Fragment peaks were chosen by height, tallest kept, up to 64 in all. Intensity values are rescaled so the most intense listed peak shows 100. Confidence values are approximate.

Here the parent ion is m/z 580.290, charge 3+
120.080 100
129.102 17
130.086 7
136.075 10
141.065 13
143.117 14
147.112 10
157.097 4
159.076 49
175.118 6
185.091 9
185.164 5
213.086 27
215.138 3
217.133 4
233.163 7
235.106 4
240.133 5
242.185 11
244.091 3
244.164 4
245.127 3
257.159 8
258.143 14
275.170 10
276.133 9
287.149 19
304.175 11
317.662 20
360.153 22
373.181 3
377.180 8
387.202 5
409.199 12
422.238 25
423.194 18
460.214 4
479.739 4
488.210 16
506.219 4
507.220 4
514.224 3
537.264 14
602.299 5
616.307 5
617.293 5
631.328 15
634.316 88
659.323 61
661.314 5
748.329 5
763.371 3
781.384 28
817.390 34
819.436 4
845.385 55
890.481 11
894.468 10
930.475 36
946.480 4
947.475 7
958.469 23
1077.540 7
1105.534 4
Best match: FRPSGGGE[+57.0215]LFPDFQK (70%); other (30%)
What each peak is: 147.112 [y1], 275.170 [y2], 422.238 [y3], 537.264 [y4], 634.316 [y5], 317.662 [y5^2+], 781.384 [y6], 894.468 [y7], 304.175 [b2], 602.299 [b6], 659.323 [b7], 845.385 [b8], 423.194 [b8^2+], 958.469 [b9], 479.739 [b9^2+], 1105.534 [b10], 129.102 [y1-H2O], 130.086 [y1-NH3], 257.159 [y2-H2O], 258.143 [y2-NH3], 616.307 [y5-H2O], 617.293 [y5-NH3], 763.371 [y6-H2O], 287.149 [b2-NH3], 631.328 [a7], 817.390 [a8], 930.475 [a9], 1077.540 [a10], 157.097 [int. PS-CO], 185.091 [int. PS], 213.086 [int. PD], 217.133 [int. FP-CO], 244.091 [int. GE[+57.0215]], 245.127 [int. FP], 276.133 [int. FQ], 360.153 [int. FPD], 488.210 [int. PDFQ], 507.220 [int. FPDF], 120.080 [imm. F]

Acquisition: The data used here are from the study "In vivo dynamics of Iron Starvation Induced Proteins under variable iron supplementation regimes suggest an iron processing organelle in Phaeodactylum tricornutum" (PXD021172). The sample analysed here came from Phaeodactylum tricornutum. Digest: trypsin. MS instrument: Q Exactive Plus.